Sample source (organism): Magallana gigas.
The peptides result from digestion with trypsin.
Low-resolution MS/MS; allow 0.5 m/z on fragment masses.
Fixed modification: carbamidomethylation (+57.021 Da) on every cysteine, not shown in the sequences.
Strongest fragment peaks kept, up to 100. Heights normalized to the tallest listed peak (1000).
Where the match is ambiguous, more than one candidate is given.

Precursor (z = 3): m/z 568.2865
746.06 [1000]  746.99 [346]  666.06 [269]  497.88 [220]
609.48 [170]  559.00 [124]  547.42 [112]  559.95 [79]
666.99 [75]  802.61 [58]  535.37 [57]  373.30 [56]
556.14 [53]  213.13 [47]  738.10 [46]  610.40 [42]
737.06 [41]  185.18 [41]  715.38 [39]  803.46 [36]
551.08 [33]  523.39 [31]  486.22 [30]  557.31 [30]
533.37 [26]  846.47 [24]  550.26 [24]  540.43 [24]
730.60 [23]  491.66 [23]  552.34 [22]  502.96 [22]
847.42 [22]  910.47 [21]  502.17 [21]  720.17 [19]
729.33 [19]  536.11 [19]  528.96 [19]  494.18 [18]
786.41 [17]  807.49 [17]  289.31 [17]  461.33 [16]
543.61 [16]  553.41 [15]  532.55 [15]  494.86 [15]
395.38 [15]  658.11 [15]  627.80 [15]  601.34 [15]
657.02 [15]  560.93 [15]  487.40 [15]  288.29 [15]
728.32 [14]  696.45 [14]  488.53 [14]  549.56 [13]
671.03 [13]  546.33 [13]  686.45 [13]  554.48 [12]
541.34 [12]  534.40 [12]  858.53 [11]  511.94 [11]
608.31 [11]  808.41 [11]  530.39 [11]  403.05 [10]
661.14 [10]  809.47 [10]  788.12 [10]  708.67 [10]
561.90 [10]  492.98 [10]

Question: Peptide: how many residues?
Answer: Number of residues: 15.

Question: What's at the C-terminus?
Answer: Lysine, i.e. K.

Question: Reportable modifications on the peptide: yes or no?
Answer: No.

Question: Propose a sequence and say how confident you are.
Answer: {"VLCLATCVGHVNMTK": "99%"}

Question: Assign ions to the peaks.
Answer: 185.18: a(2) | 213.13: b(2) | 373.30: b(3) | 486.22: b(4) | 497.88: y(13)(3+) | 523.39: y(9)(2+) | 547.42: b(10)-H2O(2+) | 609.48: y(11)(2+) | 666.06: y(12)(2+) | 746.06: y(13)(2+) | 802.61: y(14)(2+)

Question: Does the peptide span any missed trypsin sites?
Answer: The peptide contains none.

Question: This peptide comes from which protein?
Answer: Large ribosomal subunit protein uL1 (A0A8W8MU73), residues 161 to 175 (shared; other genes: 4).

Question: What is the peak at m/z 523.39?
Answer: m/z 523.39 is due to y(9)(2+), that is, the last 9 residues (CVGHVNMTK), charge 2+.